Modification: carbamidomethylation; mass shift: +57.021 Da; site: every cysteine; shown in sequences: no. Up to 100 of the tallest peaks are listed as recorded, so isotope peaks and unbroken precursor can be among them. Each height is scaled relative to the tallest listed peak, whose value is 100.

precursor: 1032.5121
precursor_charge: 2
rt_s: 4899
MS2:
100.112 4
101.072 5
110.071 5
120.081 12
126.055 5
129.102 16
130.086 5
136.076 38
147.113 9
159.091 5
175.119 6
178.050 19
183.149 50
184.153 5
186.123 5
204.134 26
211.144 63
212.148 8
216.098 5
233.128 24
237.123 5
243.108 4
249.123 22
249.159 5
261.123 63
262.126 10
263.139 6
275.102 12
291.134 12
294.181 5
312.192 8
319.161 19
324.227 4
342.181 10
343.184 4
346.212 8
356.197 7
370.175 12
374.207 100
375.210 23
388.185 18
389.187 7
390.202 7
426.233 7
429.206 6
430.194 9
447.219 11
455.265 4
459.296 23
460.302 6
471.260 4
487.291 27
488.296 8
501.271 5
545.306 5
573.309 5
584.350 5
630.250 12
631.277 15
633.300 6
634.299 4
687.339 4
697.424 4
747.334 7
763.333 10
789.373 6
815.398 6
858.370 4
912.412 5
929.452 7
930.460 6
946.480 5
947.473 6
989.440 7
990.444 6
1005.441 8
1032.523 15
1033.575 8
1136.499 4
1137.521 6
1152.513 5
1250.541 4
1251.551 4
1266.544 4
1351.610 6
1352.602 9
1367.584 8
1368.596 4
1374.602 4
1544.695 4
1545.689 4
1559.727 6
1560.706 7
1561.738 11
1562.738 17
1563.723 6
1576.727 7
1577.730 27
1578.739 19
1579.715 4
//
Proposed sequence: IPYLPITNFNQNW[Oxidation]QDGK
Probability correct: 40%
Other possibilities: none in contention
What each peak is: immonium Q (101.072), immonium F (120.081), y1-H2O (129.102), y1-NH3 (130.086), immonium Y (136.076), y1 (147.113), immonium W (159.091), a2 (183.149), a2 iso1 (184.153), y2-H2O (186.123), y2 (204.134), b2 (211.144), b2 iso1 (212.148), internal-TN (216.098), internal-PY-CO (233.128), internal-NQ (243.108), internal-PY (261.123), internal-PY iso1 (262.126), internal-PIT-H2O (294.181), internal-PIT (312.192), y3 (319.161), internal-LPI (324.227), a3 (346.212), b3-H2O (356.197), b3 (374.207), b3 iso1 (375.210), internal-PITN (426.233), y4-H2O (429.206), y4-NH3 (430.194), y4 (447.219), a4 (459.296), a4 iso1 (460.302), internal-PYLP (471.260), b4 (487.291), b4 iso1 (488.296), b5 (584.350), y5-H2O (631.277), b6 (697.424), y6 (763.333), y13++ (789.373), y8 (1005.441), y9 (1152.513), y10 (1266.544), y11 (1367.584), y11 iso1 (1368.596), y13-H2O (1559.727), y13-NH3 (1560.706), y13 (1577.730), y13 iso1 (1578.739)

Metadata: Organism of origin: Homo sapiens. The digestion used trypsin. Spectra were recorded on Q Exactive Plus using HCD fragmentation.